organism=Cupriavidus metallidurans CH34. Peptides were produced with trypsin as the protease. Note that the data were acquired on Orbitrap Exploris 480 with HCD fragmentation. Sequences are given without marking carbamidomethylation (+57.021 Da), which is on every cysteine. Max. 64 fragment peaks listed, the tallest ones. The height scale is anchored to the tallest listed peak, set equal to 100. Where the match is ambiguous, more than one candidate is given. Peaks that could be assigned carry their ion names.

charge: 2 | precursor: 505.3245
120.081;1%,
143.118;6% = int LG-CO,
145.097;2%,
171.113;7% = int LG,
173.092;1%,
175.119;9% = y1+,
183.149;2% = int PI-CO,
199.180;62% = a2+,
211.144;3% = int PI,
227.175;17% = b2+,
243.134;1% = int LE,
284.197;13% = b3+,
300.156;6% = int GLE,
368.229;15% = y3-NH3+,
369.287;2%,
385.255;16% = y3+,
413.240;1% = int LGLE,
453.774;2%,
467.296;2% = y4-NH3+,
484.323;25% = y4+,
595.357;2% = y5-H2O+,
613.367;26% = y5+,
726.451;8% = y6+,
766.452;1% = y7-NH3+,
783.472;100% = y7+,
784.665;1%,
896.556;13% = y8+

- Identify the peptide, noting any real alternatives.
  LLGLEVPIR (0.99)

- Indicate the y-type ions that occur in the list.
  y1, y3, y4, y5, y6, y7 and y8.

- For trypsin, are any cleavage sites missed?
  No, none.

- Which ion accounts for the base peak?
  m/z: 783.472 | Ion: y7+ | Description: the last 7 residues (GLEVPIR), charge 1+